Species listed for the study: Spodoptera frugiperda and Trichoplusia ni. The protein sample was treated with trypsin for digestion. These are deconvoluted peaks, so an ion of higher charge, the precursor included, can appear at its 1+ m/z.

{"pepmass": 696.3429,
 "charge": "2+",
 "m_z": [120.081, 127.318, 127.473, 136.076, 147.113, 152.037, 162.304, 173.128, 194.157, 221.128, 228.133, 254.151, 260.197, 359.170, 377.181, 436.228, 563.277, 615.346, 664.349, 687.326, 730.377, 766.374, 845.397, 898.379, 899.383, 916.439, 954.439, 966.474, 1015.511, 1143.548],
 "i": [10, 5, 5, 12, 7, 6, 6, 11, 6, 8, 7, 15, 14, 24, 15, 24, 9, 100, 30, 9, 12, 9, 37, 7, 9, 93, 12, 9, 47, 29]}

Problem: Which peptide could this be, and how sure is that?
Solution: FTQVADDPETLR 99%

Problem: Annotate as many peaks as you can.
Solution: y(5) 615.346, y(6) 730.377, y(7) 845.397, y(8) 916.439, y(9) 1015.511, y(10) 1143.548, b(3) 377.181, y(10)-H2O++ 563.277, b(3)-H2O 359.170, a(2) 221.128, parent-H2O++ 687.326, QV internal 228.133, F immonium 120.081

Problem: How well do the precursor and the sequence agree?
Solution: Against the calculated m/z of 696.3437, the error is -1.2 ppm.

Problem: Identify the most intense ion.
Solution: The ion y(5) gives the peak at m/z 615.346; it corresponds to the last 5 residues (PETLR), charge 1+.